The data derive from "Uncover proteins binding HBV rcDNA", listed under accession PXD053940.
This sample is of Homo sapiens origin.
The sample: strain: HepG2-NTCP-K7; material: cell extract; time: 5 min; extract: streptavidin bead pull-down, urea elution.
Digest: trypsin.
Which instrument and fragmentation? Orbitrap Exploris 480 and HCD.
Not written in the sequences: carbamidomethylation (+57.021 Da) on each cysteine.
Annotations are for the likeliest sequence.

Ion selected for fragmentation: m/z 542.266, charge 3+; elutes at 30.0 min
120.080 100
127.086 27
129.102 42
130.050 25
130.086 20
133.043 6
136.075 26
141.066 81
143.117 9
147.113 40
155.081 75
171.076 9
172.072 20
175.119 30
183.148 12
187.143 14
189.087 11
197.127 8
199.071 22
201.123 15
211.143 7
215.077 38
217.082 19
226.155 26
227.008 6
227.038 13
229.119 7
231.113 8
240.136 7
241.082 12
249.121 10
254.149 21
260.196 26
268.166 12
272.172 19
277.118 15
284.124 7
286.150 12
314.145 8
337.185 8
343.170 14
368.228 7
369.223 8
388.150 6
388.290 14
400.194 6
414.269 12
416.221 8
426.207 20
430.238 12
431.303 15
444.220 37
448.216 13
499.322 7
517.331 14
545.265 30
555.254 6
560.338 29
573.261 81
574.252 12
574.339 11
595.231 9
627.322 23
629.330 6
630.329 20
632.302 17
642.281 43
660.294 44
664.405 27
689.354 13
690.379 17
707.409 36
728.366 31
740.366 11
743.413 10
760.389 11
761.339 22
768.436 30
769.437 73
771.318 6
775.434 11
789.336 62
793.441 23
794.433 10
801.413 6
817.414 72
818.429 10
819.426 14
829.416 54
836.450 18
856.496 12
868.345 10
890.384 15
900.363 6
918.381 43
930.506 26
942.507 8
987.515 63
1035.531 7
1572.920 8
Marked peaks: [(147.113, "y1 +K"), (260.196, "y2 +L"), (560.338, "y4 +EK[Carbamyl]"), (707.409, "y5 +F"), (836.450, "y6 +E"), (343.170, "b3 +RGE"), (444.220, "b4 +T"), (573.261, "b5 +E"), (660.294, "b6 +S"), (789.336, "b7 +E"), (918.381, "b8 +E"), (129.102, "y1-H2O"), (130.086, "y1-NH3"), (414.269, "y3-NH3"), (690.379, "y5-NH3"), (819.426, "y6-NH3"), (426.207, "b4-H2O"), (555.254, "b5-H2O"), (642.281, "b6-H2O"), (771.318, "b7-H2O"), (900.363, "b8-H2O"), (545.265, "a5"), (632.302, "a6"), (761.339, "a7"), (890.384, "a8"), (448.216, "internal FEK[Carbamyl]"), (120.080, "immonium F")]
Putative peptide: RGETESEEFEK[Carbamyl]LK - fairly high
Modified residues: carbamylation on K11
Formula: C68H109N19O27
Monoisotopic mass: 1623.7740 Da
Bonds covered: 9 of 12
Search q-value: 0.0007
Protein match: Caldesmon (CALD1, Q05682)
Position in protein: 543-555
Measured neutral mass: 1623.776 Da
Stretches of unproven order: R1-E3, E10-K11